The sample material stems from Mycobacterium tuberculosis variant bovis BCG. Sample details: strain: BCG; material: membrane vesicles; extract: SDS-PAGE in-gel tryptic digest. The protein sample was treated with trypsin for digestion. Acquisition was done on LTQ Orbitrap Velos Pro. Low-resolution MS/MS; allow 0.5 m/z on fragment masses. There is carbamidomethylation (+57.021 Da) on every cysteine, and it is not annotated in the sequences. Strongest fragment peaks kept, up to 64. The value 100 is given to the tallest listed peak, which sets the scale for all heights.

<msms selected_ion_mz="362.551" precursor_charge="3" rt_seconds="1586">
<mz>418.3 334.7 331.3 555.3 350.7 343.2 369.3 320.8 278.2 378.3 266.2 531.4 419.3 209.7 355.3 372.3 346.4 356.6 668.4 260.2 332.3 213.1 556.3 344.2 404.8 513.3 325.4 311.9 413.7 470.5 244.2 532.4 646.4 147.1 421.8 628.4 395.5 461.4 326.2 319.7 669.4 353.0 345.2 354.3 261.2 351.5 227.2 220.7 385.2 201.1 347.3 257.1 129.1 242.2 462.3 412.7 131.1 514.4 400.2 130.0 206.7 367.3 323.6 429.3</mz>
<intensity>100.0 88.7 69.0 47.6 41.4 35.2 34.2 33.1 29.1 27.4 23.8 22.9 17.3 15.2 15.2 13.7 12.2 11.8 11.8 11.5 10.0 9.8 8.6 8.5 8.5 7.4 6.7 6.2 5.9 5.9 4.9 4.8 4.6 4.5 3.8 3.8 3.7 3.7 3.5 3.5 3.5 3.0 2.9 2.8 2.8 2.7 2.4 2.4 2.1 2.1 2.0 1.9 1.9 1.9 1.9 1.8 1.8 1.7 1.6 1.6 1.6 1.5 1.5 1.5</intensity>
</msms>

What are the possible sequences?
SRVPDLSAIK (0.99)

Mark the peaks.
147.1 y1, 209.7 y4(2+), 220.7 b4(2+), 227.2 b2-NH3, 244.2 b2, 260.2 y2, 266.2 y5(2+), 278.2 b5(2+), 331.3 y3, 334.7 b6(2+), 343.2 b3, 356.6 precursor-H2O(3+), 369.3 b7-H2O(2+), 372.3 y7(2+), 378.3 b7(2+), 404.8 b8-H2O(2+), 418.3 y4, 419.3 y4 isotope, 421.8 y8(2+), 470.5 b9(2+), 513.3 y5-H2O, 514.4 y5-H2O isotope, 531.4 y5, 532.4 y5 isotope, 555.3 b5, 556.3 b5 isotope, 628.4 y6-H2O, 646.4 y6, 668.4 b6, 669.4 b6 isotope

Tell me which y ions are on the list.
y1, y2, y3, y4, y5, y6, y7 and y8.